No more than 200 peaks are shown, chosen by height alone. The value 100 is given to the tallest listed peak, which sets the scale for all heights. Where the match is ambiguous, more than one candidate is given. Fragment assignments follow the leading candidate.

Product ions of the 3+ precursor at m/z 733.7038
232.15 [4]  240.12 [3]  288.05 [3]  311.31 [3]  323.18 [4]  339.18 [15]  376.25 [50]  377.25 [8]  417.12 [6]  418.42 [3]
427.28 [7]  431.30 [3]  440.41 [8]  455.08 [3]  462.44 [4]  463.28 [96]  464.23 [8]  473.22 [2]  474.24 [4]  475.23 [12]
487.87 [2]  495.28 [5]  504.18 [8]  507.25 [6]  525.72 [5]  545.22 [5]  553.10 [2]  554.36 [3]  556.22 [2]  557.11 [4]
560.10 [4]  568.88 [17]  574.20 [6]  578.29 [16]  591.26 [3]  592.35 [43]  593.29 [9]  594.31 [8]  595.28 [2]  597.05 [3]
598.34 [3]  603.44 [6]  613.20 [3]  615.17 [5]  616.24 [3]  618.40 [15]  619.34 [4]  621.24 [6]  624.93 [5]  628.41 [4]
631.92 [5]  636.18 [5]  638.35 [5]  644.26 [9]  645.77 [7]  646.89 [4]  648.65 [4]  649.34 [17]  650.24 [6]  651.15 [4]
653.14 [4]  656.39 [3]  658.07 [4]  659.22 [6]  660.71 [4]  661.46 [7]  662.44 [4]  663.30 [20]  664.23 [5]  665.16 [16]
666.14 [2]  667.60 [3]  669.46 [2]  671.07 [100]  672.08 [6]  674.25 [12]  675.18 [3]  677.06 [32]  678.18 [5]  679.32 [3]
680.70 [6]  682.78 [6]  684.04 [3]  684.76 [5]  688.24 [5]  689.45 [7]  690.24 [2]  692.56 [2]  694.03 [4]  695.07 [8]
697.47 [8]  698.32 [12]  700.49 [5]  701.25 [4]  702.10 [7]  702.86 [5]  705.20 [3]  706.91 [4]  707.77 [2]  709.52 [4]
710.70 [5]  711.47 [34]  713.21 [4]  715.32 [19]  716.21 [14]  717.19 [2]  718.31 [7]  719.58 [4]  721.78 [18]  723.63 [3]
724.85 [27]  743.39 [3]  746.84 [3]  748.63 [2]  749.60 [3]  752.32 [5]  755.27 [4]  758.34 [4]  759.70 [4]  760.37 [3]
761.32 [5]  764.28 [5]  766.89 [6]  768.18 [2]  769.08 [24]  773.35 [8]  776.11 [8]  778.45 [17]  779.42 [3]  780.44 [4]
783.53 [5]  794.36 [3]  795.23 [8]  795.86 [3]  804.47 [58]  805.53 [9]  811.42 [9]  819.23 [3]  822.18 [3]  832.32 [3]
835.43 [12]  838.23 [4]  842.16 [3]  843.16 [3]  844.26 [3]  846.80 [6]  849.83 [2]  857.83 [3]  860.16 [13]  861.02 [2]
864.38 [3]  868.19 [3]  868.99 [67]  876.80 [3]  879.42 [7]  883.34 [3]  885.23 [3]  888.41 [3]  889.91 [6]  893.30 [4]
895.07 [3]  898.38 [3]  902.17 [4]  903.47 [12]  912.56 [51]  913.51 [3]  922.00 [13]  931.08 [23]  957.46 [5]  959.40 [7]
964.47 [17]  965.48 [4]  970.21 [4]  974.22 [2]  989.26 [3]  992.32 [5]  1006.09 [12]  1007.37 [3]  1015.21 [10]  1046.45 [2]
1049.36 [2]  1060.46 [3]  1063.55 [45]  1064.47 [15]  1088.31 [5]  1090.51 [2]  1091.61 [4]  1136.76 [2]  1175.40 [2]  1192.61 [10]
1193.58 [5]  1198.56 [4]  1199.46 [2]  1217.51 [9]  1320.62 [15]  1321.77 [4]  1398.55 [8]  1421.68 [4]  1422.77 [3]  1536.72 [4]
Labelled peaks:
| m/z | ion |
|---|---|
| 240.12 | a3+ |
| 339.18 | b4+ |
| 376.25 | y1+ |
| 377.25 | y1+ isotope |
| 440.41 | y6++ |
| 463.28 | y2+ |
| 464.23 | y2+ isotope |
| 504.18 | y7++ |
| 507.25 | b6+ |
| 568.88 | y8++ |
| 578.29 | b7+ |
| 592.35 | y3+ |
| 593.29 | y3+ isotope |
| 618.40 | y9++ |
| 649.34 | b8+ |
| 650.24 | b8+ isotope |
| 663.30 | y4+ |
| 664.23 | y4+ isotope |
| 711.47 | b15++ |
| 764.28 | b9+ |
| 769.08 | b16++ |
| 776.11 | y12++ |
| 778.45 | y5+ |
| 779.42 | y5+ isotope |
| 804.47 | b17++ |
| 811.42 | y13++ |
| 835.43 | b10+ |
| 860.16 | b18-H2O++ |
| 868.99 | b18++ |
| 879.42 | y6+ |
| 903.47 | b19-H2O++ |
| 912.56 | b19++ |
| 922.00 | y16-H2O++ |
| 931.08 | y16++ |
| 964.47 | b11+ |
| 965.48 | b11+ isotope |
| 1006.09 | y18-H2O++ |
| 1015.21 | y18++ |
| 1063.55 | b12+ |
| 1064.47 | b12+ isotope |
| 1192.61 | b13+ |
| 1193.58 | b13+ isotope |
| 1217.51 | y9-H2O+ |
| 1320.62 | b14+ |
| 1321.77 | b14+ isotope |
| 1421.68 | b15+ |
| 1422.77 | b15+ isotope |
| 1536.72 | b16+ |
Possible peptides: {"VAPAPAAADAEVEQTDAESK(+229.16)": "very high"}
Mods: a TMT 6/10/11-plex tag on K20
Formula: C90[13C]4H152N23[15N]O36
Theoretical neutral mass: 2198.0906 Da
Error: -0.5 ppm
Matched intensity: 50%
Cleavages seen: 16 of 19
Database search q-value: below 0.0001
Neutral mass: 2198.090 Da
Residues whose order the peaks leave open: V1-A2, P3-A4, P5-A6

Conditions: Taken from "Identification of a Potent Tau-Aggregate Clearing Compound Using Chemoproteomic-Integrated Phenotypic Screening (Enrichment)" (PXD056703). This sample is of Homo sapiens origin. The sample: strain: SH-SY5Y; material: cell lysate; extract: streptavidin enrichment of probe-labelled proteins. Digest: trypsin. Mass spectrometer: Orbitrap Fusion Lumos. Fragmentation method: CID. Fragment masses are of low resolution, good to about 0.5 m/z.